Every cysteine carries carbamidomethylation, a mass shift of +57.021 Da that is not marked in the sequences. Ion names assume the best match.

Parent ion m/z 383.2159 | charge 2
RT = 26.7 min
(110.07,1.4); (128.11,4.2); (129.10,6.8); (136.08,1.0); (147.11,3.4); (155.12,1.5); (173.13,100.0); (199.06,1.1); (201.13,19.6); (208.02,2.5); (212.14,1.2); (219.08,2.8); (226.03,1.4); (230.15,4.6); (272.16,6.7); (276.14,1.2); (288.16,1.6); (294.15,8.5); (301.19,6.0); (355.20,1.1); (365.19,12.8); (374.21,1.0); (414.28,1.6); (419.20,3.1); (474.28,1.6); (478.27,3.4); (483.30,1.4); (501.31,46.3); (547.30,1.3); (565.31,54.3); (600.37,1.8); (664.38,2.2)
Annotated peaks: 147.11 [y1 +K] | 294.15 [y2 +M(+15.99)] | 365.19 [y3 +A] | 478.27 [y4 +L] | 565.31 [y5 +S] | 664.38 [y6 +V] | 201.13 [b2 +TV] | 288.16 [b3 +S] | 129.10 [y1-H2O] | 230.15 [y2-CH4SO] | 276.14 [y2-H2O] | 301.19 [y3-CH4SO] | 414.28 [y4-CH4SO] | 501.31 [y5-CH4SO] | 547.30 [y5-H2O] | 600.37 [y6-CH4SO] | 173.13 [a2] | 374.21 [prec-H2O 2+] | 219.08 [internal-AM(+15.99)] | 272.16 [internal-SLA] | 419.20 [internal-SLAM(+15.99)]
Possible sequences:
* TVSLAM(+15.99)K	firm
Molecular formula: C32H60N8O11S
Theoretical neutral mass: 764.4102 Da
Matched intensity: 94%
From protein: N-formyl peptide receptor 2 (FPR2, P25090)
Protein positions: 138-144
Species: Homo sapiens
Precursor neutral mass: 764.417 Da
Order not fixed by the main ion series: none

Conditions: The sample comes from Homo sapiens. The protein sample was treated with trypsin for digestion. The experiment used HCD for fragmentation.